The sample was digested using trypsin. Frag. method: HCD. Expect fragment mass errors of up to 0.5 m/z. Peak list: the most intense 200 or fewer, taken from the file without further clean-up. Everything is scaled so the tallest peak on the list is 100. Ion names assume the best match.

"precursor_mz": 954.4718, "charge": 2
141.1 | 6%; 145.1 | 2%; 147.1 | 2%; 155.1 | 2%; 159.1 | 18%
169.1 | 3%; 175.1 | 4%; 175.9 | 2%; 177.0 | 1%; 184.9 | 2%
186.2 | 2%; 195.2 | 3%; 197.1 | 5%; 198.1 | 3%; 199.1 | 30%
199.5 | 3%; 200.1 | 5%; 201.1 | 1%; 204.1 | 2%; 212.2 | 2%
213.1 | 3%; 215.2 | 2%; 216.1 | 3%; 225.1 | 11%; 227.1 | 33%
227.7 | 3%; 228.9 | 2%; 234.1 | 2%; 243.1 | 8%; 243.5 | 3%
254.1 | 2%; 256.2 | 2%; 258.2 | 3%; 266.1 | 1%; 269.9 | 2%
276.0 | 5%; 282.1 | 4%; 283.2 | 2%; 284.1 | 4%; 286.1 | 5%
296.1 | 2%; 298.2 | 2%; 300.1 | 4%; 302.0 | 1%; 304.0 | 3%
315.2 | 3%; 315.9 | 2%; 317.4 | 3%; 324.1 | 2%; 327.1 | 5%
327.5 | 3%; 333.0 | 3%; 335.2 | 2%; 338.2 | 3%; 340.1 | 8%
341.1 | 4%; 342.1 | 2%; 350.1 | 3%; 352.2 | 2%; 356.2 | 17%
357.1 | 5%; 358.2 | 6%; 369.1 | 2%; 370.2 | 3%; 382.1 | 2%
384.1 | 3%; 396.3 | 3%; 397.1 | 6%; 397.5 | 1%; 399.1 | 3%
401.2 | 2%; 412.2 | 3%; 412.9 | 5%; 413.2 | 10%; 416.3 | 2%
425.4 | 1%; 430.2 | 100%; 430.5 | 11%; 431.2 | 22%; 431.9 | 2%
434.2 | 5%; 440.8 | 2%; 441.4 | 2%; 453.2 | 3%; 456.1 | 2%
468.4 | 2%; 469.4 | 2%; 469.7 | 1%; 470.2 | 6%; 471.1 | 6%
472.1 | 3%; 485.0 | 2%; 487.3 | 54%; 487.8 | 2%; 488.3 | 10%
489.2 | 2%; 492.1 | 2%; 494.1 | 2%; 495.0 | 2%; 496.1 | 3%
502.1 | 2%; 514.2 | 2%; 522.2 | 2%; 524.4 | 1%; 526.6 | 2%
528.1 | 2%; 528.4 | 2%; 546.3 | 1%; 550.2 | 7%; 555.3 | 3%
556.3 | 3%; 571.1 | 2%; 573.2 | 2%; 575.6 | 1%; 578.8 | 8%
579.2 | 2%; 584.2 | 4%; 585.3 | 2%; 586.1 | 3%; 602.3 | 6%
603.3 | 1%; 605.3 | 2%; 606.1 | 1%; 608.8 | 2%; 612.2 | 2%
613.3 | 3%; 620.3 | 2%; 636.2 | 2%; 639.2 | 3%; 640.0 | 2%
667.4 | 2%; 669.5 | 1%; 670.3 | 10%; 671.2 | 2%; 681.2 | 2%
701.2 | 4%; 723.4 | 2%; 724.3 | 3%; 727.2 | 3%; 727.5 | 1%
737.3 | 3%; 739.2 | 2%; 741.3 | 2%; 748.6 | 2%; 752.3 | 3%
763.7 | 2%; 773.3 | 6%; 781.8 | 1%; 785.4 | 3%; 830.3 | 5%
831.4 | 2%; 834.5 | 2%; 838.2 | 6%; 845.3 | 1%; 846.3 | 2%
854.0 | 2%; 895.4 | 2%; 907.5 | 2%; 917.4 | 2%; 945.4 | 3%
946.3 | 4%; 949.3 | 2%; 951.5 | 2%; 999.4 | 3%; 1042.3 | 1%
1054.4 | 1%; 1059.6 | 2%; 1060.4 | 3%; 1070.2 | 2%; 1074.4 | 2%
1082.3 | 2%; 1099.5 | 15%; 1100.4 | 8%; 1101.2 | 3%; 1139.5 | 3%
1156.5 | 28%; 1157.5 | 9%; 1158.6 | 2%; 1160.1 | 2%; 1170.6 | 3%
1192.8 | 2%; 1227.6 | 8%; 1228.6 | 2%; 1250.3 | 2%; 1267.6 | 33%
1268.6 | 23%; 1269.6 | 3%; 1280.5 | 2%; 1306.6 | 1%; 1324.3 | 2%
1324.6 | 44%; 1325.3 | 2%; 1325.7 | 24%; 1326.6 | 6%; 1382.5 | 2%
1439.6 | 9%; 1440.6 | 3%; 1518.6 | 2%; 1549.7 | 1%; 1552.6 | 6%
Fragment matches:
y1 +R 175.1
y4 +PGT 430.2
y5 +D[Carbamidomethyl] 602.3
y7 +EV 830.3
y10 +PND 1156.5
y10^2 578.8
y11 +A 1227.6
y12 +P 1324.6
y13 +D 1439.6
y14 +L 1552.6
b2 +LL 227.1
b3 +E 356.2
b4 +L 469.4
b7 +DPA 752.3
y3-H2O 315.2
y4-H2O 412.2
y4-NH3 413.2
y10-NH3 1139.5
b3-H2O 338.2
a2 199.1
a5 556.3
b3 13C 357.1
y5 13C 603.3
y10 13C 1157.5
y11 13C 1228.6
y13 13C 1440.6
Sequence: LLELDPAPNDEVD[Carbamidomethyl]PGTR, favoured, 75%
Precursor neutral mass: 1906.929 Da